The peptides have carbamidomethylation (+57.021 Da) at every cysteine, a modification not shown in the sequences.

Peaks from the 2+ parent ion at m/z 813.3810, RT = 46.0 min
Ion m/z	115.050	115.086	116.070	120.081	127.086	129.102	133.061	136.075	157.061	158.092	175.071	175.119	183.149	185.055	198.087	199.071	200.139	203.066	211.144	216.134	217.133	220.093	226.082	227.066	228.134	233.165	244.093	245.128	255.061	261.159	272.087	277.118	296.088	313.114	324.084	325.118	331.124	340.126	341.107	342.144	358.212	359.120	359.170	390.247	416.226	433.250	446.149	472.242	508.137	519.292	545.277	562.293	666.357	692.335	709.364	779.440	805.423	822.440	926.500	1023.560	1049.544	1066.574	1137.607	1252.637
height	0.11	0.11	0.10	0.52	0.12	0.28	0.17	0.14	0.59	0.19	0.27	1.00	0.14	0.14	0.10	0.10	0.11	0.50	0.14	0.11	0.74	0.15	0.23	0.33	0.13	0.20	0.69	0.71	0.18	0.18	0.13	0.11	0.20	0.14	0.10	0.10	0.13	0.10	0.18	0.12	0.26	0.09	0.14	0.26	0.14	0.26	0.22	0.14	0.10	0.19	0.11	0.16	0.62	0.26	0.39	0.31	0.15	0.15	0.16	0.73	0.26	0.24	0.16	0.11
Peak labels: y1 +R at 175.119, y3 +SK(carb) at 433.250, y4 +E at 562.293, y5 +F at 709.364, y6 +I at 822.440, y8 +PF at 1066.574, b2 +SD at 203.066, b3 +Q at 331.124, b4 +D at 446.149, y1-NH3 at 158.092, y3-NH3 at 416.226, y5-NH3 at 692.335, y6-NH3 at 805.423, y8-NH3 at 1049.544, b2-H2O at 185.055, b3-H2O at 313.114, a2 at 175.071, PFI internal at 358.212, DQD internal at 359.120, NPF internal at 359.170, imm(F) at 120.081
First choice: SDQDNPFIFESK(carb)R, probability 0.80
Neutral mass: 1624.747 Da

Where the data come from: Proteolysis: trypsin. The technique used to fragment the peptides was HCD.